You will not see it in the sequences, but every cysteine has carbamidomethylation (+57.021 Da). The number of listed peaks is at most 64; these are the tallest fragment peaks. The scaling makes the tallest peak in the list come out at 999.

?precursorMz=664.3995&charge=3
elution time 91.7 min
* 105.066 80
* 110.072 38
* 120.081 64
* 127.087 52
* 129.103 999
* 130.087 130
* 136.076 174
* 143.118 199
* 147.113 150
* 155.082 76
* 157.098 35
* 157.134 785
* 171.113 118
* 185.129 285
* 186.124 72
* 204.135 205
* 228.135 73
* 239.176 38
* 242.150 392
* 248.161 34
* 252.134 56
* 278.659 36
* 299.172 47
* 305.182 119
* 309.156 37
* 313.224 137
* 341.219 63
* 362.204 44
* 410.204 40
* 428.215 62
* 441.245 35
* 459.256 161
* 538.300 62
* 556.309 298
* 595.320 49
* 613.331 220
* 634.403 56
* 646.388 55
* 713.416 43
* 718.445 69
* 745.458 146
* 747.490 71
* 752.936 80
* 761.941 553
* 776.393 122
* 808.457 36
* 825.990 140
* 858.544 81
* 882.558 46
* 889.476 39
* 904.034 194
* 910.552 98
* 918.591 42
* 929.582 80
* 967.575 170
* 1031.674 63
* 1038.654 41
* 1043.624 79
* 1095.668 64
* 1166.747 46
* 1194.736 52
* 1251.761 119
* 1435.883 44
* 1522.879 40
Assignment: AIGVKPPRGILLYGPPGTGK (0.99)
Molecular formula: C93H155N25O23; Theoretical neutral mass: 1990.1728 Da; Intensity explained: 76%; Bonds covered: 14 of 19; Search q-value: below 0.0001; Protein match: Transitional endoplasmic reticulum ATPase (Vcp, Q01853); Species: Mus musculus
Peak annotations:
int. GP-CO 127.087
y1-H2O 129.103
y1-NH3 130.087
imm Y 136.076
y1 147.113
int. GP 155.082
int. GV 157.098
a2 157.134
b2 185.129
y2-H2O 186.124
y2 204.135
b3 242.150
int. GPP 252.134
y6^2 278.659
y3 305.182
int. GPPG 309.156
a4 313.224
b4 341.219
y4 362.204
int. PPGTG 410.204
y5-H2O 441.245
y5 459.256
y6-H2O 538.300
y6 556.309
y7-H2O 595.320
y7 613.331
int. PPRGIL 634.403
b7-NH3 646.388
y14^2 713.416
b14^2 718.445
y15-H2O^2 752.936
y15^2 761.941
y8 776.393
y16^2 825.990
y9 889.476
y18^2 904.034
b14 1435.883
y15 1522.879
Another precursor seems to contribute: GLLNAIVIRETK (2+, m/z 663.91): b2 171.113, y2 248.161, y6 745.458, y7 858.544, y8 929.582, y9 1043.624

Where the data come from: The sample material stems from Mus musculus. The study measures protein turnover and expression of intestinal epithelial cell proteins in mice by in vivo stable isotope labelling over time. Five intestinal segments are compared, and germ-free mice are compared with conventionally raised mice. Conditions of this sample: fraction: SAX fraction pH 11. Digestion was done with trypsin. MS/MS fragmentation: HCD.